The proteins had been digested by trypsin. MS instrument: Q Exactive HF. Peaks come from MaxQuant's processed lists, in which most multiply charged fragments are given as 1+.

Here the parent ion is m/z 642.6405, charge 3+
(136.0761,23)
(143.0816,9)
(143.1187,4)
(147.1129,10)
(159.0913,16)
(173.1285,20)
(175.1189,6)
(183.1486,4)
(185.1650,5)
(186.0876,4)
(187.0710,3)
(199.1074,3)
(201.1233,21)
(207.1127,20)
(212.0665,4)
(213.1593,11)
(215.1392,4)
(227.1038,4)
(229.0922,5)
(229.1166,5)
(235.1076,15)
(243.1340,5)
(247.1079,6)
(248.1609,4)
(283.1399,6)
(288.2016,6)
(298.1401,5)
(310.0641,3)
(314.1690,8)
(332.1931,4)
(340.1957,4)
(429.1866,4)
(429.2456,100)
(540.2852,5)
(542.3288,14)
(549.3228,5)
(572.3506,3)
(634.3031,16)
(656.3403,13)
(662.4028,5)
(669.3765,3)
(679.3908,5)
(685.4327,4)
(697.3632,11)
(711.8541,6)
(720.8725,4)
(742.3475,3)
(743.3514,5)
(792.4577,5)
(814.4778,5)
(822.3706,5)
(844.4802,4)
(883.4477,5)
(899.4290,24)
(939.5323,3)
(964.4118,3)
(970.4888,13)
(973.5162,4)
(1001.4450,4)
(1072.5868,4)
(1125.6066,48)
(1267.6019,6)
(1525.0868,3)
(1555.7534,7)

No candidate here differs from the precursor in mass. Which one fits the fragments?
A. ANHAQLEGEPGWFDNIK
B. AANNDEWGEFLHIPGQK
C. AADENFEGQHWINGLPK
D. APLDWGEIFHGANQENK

Which one? B, AANNDEWGEFLHIPGQK. b and y ions matched: 2 for A, 12 for B, 2 for C and 1 for D.

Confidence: 99%
Labelled peaks: [(143.08, "b2"), (147.11, "y1"), (159.09, "immonium W"), (186.09, "internal-AN"), (187.07, "internal-GE"), (229.09, "internal-NN"), (283.14, "internal-PGQ"), (332.19, "y3"), (340.20, "y6++"), (429.25, "y4"), (542.33, "y5"), (656.34, "y11++"), (679.39, "y6"), (711.85, "y12-H2O++"), (720.87, "y12++"), (939.53, "y8"), (1125.61, "y10"), (1555.75, "y13")]